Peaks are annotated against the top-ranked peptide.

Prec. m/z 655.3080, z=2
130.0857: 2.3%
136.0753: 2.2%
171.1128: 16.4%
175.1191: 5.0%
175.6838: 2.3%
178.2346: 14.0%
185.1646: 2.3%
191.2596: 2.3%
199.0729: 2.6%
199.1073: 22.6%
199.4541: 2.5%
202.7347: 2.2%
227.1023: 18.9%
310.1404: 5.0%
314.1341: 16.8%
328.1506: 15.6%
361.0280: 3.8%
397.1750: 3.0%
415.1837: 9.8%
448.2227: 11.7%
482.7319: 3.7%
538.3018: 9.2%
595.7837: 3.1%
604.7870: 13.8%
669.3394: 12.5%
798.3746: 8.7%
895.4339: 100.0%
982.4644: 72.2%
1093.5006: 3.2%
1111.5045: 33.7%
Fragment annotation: 175.1191 (y1) | 538.3018 (y4) | 669.3394 (y5) | 798.3746 (y6) | 895.4339 (y7) | 448.2227 (y7^2+) | 982.4644 (y8) | 1111.5045 (y9) | 604.7870 (y10^2+) | 199.1073 (b2) | 328.1506 (b3) | 415.1837 (b4) | 482.7319 (y8-H2O^2+) | 1093.5006 (y9-H2O) | 595.7837 (y10-H2O^2+) | 310.1404 (b3-H2O) | 397.1750 (b4-H2O) | 171.1128 (a2) | 227.1023 (int. PE) | 314.1341 (int. PES) | 136.0753 (imm. Y)
Rank 1: TPESPEMSYIR, very high
Modifications: none
Chemical formula: C56H88N14O20S
Monoisotopic mass: 1308.6020 Da
Precursor mass error: -0.4 ppm
Intensity explained: 92%
Cleavages seen: 8 of 10
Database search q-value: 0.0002
Protein match: Nesprin-1-like isoform X1 (LOC113497210, A0A7E5VVT2)
Residues: 13062-13072
Measured neutral mass: 1308.601 Da
Order taken from the database: S8-I10

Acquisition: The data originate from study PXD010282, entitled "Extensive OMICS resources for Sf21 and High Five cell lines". The study's record names Spodoptera frugiperda and Trichoplusia ni. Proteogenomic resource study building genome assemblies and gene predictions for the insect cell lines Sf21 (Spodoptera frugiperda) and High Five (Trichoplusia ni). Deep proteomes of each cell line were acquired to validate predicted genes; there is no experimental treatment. Conditions of this sample: strain: High Five; material: cells; extract: tryptic peptides, high pH reversed-phase prefractionated; method: MaxQuant Andromeda peak list, HCD FTMS. Peptides were generated by digestion with trypsin. Fragment peaks have been charge-reduced to 1+ wherever their charge could be determined.